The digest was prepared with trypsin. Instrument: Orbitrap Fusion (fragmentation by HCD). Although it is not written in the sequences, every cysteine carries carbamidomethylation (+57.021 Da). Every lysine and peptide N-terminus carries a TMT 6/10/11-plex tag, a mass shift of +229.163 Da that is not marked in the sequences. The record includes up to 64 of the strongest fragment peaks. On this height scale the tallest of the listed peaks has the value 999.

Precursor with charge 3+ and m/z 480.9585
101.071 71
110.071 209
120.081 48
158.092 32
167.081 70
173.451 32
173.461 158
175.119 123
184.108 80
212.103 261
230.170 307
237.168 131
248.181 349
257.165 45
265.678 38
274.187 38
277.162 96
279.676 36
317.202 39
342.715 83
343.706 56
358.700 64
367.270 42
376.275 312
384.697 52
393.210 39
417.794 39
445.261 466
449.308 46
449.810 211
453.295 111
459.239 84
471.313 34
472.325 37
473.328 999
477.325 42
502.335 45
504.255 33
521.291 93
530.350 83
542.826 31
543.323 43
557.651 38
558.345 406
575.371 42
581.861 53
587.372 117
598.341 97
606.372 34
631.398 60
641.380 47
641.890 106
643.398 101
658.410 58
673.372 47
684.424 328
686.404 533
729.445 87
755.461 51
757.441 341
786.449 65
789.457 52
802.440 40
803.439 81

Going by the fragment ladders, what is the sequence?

The precursor at m/z 480.9585, charge 3+, has a neutral mass of 1439.854 Da.

Starting from water plus a proton (19.018), the y series reads from the C-terminus:
y1 376.275: +357.257 = K(+229.16)
y2 473.328: +97.053 = P
y3 587.372: +114.044 = N
y4 684.424: +97.052 = P
y5 755.461: +71.037 = A
Last y ion to MH+: 685.40 = a stretch that the mass alone does not identify

Reading the b ions from the N-terminus, with a proton (1.007) as the start:
b1 317.202: +316.195 = S with the terminal +229.16
b2 445.261: +128.059 = Q
b3 558.345: +113.084 = L/I
b4 686.404: +128.059 = Q
b5 757.441: +71.037 = A

The peptide comes out as SQIQAPNPK, calculated mass 1439.850 Da. These steps cannot tell L from I.

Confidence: 99%
Interpreted peaks: immonium Q at 101.07, internal-PN-CO at 184.11, internal-PN at 212.10, tag ion at 230.17, y2(2+) at 237.17, b1 at 317.20, y4(2+) at 342.72, y1 at 376.28, b2 at 445.26, y2 at 473.33, a3 at 530.35, b3 at 558.35, y3 at 587.37, a4 at 658.41, y4 at 684.42, b4 at 686.40, a5 at 729.45, y5 at 755.46, b5 at 757.44